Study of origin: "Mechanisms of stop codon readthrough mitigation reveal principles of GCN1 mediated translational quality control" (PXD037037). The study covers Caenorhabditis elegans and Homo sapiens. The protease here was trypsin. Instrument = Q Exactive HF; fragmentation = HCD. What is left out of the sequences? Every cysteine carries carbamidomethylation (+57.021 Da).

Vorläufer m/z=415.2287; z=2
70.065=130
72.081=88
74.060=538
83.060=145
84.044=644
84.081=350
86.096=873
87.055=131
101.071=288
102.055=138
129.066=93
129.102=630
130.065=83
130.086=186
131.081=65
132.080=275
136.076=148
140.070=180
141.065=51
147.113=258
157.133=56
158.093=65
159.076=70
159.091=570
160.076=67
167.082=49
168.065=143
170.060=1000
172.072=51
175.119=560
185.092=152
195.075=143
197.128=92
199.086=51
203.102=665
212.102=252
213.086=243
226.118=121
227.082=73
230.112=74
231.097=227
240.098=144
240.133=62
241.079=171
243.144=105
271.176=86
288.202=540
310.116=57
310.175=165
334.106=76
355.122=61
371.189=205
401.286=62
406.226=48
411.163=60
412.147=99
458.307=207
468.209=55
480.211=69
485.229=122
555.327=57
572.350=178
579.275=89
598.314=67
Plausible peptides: {"QENGILR": "99%"}
Chemical formula: C34H60N12O12
Error: -3.0 ppm
Backbone bonds with an ion: 5 of 6
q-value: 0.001
Observed mass: 828.443 Da
Residues whose order the peaks leave open: Q1-E2
Fragment assignments:
70.065=130 = ?
72.081=88 = ?
74.060=538 = ?
83.060=145 = ?
84.044=644 = imm(E-H2O)
84.081=350 = ?
86.096=873 = imm(L/I)
87.055=131 = imm(N)
101.071=288 = a1
102.055=138 = imm(E)
129.066=93 = ?
129.102=630 = ?
130.065=83 = ?
130.086=186 = ?
131.081=65 = ?
132.080=275 = ?
136.076=148 = ?
140.070=180 = ?
141.065=51 = ?
147.113=258 = ?
157.133=56 = ?
158.093=65 = y1-NH3
159.076=70 = ?
159.091=570 = ?
160.076=67 = ?
167.082=49 = ?
168.065=143 = ?
170.060=1000 = ?
172.072=51 = ?
175.119=560 = y1
185.092=152 = ?
195.075=143 = ?
197.128=92 = ?
199.086=51 = ?
203.102=665 = ?
212.102=252 = ?
213.086=243 = ?
226.118=121 = ?
227.082=73 = ?
230.112=74 = a2
231.097=227 = ?
240.098=144 = b2-H2O
240.133=62 = ?
241.079=171 = b2-NH3
243.144=105 = ?
271.176=86 = y2-NH3
288.202=540 = y2
310.116=57 = ?
310.175=165 = ?
334.106=76 = ?
355.122=61 = b3-NH3
371.189=205 = ?
401.286=62 = y3
406.226=48 = precursor-H2O++
411.163=60 = b4-H2O
412.147=99 = b4-NH3
458.307=207 = y4
468.209=55 = ?
480.211=69 = ?
485.229=122 = ?
555.327=57 = y5-NH3
572.350=178 = y5
579.275=89 = ?
598.314=67 = ?